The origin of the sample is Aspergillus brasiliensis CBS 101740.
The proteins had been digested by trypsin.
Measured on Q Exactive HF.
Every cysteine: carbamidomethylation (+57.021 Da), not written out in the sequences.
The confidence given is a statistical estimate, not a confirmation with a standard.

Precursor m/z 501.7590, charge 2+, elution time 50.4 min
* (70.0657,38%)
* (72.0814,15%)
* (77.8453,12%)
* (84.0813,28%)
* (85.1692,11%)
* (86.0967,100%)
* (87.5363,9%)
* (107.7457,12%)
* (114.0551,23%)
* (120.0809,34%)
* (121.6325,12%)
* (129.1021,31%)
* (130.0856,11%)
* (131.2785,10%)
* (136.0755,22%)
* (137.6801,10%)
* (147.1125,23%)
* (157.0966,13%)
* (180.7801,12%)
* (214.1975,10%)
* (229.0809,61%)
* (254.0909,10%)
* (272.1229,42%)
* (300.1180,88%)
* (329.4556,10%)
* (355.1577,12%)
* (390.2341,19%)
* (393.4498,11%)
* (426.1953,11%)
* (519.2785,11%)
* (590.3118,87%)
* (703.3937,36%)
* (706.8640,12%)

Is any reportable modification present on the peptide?
Yes, the peptide carries acetylation on the N-terminus.

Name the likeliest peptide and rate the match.
[+42.0106]-ADAIAEATAK - 99%

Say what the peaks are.
86.0967 [immonium L/I] | 300.1180 [b(3)] | 590.3118 [y(6)] | 229.0809 [b(2)] | 272.1229 [a(3)] | 703.3937 [y(7)] | 129.1021 [y(1)-H2O] | 84.0813 [immonium K-NH3] | 147.1125 [y(1)] | 114.0551 [b(1)] | 390.2341 [y(4)] | 130.0856 [y(1)-NH3] | 519.2785 [y(5)]

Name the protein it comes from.
glutamine--tRNA ligase (ASPBRDRAFT_46616, A0A1L9UA31), residues 2 to 11.

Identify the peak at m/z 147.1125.
The peak at m/z 147.1125 comes from y(1), that is, the last residue (K), charge 1+.

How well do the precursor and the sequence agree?
The error is +0.5 ppm relative to the theoretical m/z of 501.7587.